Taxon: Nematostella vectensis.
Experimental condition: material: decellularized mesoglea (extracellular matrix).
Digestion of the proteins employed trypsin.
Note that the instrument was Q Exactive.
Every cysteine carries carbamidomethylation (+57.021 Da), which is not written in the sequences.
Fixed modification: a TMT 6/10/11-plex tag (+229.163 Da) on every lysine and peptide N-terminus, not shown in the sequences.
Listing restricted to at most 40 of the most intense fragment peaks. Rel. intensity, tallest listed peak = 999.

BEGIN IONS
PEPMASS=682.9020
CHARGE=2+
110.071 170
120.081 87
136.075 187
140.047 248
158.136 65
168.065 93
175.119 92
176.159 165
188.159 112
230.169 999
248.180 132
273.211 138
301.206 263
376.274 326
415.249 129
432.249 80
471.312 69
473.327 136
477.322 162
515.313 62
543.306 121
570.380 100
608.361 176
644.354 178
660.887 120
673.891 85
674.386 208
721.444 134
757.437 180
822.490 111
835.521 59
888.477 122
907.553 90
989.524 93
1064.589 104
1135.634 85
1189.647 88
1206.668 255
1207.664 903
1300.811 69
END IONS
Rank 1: ANQTLMTK
Reliability: firm
Modified residues: only the fixed ones
Molecular formula: C53[13C]8H107N13[15N]2O17S
Share of listed intensity explained: 51%
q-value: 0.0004
Order not fixed by the main ion series: none
Assignments: 230.169 -> whole tag | 273.211 -> a1 | 301.206 -> b1 | 376.274 -> y1 | 415.249 -> b2 | 477.322 -> y2 | 515.313 -> a3 | 543.306 -> b3 | 608.361 -> y3 | 644.354 -> b4 | 673.891 -> precursor-H2O^2 | 674.386 -> precursor-NH3^2 | 721.444 -> y4 | 757.437 -> b5 | 822.490 -> y5 | 888.477 -> b6 | 989.524 -> b7 | 1064.589 -> y7